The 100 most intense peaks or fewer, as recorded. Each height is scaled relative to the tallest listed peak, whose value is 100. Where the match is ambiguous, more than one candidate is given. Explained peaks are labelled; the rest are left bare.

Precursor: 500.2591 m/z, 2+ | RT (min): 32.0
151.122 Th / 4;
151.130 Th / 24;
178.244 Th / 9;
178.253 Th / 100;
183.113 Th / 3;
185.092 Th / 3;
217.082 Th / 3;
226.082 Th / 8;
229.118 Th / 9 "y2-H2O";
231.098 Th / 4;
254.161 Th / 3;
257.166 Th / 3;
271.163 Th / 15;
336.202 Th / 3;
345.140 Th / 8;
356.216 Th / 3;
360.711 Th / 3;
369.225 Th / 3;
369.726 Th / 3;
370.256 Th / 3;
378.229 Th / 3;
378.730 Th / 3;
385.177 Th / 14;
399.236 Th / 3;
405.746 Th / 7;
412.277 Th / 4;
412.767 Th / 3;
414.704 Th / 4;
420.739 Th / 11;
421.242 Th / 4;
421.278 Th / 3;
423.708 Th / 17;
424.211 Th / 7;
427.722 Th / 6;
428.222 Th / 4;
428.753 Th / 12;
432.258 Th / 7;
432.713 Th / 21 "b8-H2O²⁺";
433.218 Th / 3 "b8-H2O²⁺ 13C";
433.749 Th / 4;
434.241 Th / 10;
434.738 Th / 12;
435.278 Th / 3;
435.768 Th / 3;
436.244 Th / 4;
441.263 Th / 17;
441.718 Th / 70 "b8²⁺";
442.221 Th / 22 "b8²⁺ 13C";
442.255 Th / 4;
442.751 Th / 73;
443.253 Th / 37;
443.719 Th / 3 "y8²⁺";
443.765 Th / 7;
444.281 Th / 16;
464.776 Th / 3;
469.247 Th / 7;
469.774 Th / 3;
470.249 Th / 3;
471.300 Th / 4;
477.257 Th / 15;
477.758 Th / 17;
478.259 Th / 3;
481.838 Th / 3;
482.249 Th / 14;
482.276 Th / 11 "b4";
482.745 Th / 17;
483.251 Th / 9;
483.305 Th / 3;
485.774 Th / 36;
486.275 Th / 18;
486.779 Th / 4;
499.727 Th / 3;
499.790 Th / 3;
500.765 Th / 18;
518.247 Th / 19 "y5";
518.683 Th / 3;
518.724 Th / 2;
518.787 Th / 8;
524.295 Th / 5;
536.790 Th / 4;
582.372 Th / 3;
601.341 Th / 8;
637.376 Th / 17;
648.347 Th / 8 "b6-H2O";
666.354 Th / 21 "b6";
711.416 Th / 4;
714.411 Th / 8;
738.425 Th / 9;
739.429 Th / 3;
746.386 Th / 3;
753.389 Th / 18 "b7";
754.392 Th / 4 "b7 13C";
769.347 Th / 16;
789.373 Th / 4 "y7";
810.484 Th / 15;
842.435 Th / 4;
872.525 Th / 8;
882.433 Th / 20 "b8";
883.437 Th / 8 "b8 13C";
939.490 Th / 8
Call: LPRDPSSEV (near certain, 99%)
PTMs: none
Molecular formula: C42H70N12O16
Monoisotopic mass: 998.5033 Da
Precursor error: +0.4 ppm
Bond coverage: 6 of 8
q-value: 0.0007
From protein: Structural maintenance of chromosomes protein 5 (SMC5, Q8IY18)
Taxon: Homo sapiens
Measured neutral mass: 998.504 Da
Order taken from the database: R3-D4, P5-S6

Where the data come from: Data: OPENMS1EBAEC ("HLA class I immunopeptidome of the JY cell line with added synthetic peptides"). Sample origin: Homo sapiens. Conditions of this sample: strain: JY cell line. Protease: none. The spectra were recorded with CID fragmentation.